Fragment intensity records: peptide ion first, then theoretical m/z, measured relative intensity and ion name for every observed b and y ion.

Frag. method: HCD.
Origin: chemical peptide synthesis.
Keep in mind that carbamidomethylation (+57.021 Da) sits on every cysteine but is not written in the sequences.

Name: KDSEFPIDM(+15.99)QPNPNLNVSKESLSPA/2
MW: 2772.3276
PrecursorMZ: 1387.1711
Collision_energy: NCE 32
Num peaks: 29
187.108 39 y2
244.129 21 b2
274.140 14 y3
331.161 6 b3
460.204 21 b4
603.298 3 y6
607.272 100 b5
704.325 9 b6
731.393 27 y7
815.364 2 b14^2
817.409 40 b7
818.425 46 y8
871.906 2 b15^2
917.494 9 y9
921.457 2 y17^2
928.928 3 b16^2
932.436 67 b8
978.462 4 b17^2
978.970 5 y18^2
1031.537 14 y10
1079.471 8 b9
1084.039 5 y20^2
1150.547 8 b20^2
1194.063 4 b21^2
1207.530 27 b10
1250.605 10 b22^2
1294.121 12 b23^2
1418.626 11 b12
1566.812 3 y15

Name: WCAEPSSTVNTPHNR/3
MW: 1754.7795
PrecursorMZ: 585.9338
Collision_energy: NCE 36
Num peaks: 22
175.119 16 y1
213.614 5 y3^2
262.140 13 y4^2
289.162 15 y2
347.117 25 b2
369.686 3 y6^2
418.154 11 b3
426.221 12 y3
469.744 3 y8^2
513.260 3 y9^2
523.274 100 y4
547.197 14 b4
556.776 4 y10^2
605.302 22 y11^2
624.321 30 y5
731.282 2 b6
738.364 84 y6
837.433 29 y7
938.480 20 y8
1025.512 22 y9
1112.544 18 y10
1209.597 27 y11

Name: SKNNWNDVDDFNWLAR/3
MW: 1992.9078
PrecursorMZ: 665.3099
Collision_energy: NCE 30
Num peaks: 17
175.119 20 y1
246.156 22 y2
330.177 16 b3
359.240 29 y3
372.675 3 b6^2
430.188 14 b7^2
444.220 11 b4
545.319 39 y4
630.299 10 b5
659.362 58 y5
744.342 9 b6
806.431 34 y6
859.369 50 b7
921.458 39 y7
1036.485 100 y8
1135.553 7 y9
1188.492 5 b10

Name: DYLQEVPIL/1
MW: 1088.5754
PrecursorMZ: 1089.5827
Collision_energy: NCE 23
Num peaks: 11
279.098 2 b2
342.239 17 y3
392.182 7 b3
441.307 8 y4
520.240 8 b4
649.283 63 b5
698.408 2 y6
748.351 100 b6
811.492 1 y7
845.404 3 b7
958.488 6 b8

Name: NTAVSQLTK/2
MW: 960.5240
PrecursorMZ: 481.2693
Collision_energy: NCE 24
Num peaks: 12
147.113 13 y1
216.098 59 b2
248.160 6 y2
287.135 15 b3
361.245 3 y3
386.203 6 b4
424.248 8 y8^2
489.303 4 y4
576.335 46 y5
675.404 62 y6
746.441 100 y7
847.488 5 y8